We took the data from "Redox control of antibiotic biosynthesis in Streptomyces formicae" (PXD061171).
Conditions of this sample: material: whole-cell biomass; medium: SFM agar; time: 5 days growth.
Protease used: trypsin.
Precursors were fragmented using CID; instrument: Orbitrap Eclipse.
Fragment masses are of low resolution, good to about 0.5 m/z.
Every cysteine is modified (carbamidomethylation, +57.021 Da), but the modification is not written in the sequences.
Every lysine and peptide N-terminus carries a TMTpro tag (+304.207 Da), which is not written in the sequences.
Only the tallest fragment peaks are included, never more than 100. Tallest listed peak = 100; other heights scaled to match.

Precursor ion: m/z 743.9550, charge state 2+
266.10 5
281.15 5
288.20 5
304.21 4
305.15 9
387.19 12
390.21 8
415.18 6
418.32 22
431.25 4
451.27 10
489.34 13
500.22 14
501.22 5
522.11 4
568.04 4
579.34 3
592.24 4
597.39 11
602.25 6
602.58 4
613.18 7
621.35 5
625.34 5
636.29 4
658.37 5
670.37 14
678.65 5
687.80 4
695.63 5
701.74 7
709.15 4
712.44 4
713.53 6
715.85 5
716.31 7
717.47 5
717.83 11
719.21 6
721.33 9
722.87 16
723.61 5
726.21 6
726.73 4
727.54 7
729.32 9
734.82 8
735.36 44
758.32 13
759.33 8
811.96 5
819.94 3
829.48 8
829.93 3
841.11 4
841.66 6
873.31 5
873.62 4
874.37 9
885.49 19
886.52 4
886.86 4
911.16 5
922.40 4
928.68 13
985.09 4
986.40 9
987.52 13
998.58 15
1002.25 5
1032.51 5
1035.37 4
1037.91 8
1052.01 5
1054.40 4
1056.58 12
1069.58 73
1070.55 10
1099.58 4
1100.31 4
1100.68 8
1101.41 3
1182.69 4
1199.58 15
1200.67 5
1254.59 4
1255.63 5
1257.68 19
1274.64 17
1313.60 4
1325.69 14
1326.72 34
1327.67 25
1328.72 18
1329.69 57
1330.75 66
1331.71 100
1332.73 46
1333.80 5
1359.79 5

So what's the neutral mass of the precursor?
1485.895 Da, calculated as (m/z − 1.00728) × 2.

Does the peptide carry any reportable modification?
No.

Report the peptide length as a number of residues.
Residues: 11.

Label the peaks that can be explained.
431.25 = y4, 658.37 = y6, 885.49 = y8, 998.58 = y9, 1069.58 = y10, 418.32 = b1, 489.34 = b2, 829.48 = b5, 928.68 = b6, 1056.58 = b7, 390.21 = a1, 735.36 = precursor-H2O(2+), 886.52 = y8 iso1, 1070.55 = y10 iso1

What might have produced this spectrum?
* IALNLVQNAAR	confident